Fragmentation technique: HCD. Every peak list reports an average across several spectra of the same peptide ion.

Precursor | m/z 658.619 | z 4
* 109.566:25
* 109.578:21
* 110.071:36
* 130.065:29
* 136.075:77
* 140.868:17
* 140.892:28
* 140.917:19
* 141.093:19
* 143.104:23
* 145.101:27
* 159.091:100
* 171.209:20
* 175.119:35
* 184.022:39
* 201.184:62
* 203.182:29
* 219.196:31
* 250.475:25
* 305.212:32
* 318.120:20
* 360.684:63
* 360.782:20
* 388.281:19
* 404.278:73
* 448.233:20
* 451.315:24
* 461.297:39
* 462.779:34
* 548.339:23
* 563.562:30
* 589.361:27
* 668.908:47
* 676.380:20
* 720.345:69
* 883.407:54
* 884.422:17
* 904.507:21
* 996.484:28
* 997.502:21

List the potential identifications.
- (+304.21)-VGQSIDK(+304.21)WLLYGSQLC(+57.02)R (99%)

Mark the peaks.
ion	m/z
imm. Y	136.075
imm. W	159.091
y1	175.119
whole tag	305.212
y2-17	318.120
y6(2+)	360.684
b1	404.278
y3	448.233
b2	461.297
int DK(+304.21)	548.339
b3	589.361
b7(2+)	668.908
b4	676.380
y6	720.345
y7	883.407
y7 iso1	884.422
b6	904.507
y8	996.484
y8 iso1	997.502

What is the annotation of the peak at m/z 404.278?
The ion b1 accounts for m/z 404.278: the first residue (V), charge 1+.

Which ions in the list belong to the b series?
b1, b2, b3, b4, b6 and b7.

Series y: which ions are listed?
y1, y3, y6, y7 and y8.

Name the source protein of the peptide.
D-glycerate 3-kinase, chloroplastic (GLYK, Q944I4), residues 145 to 161.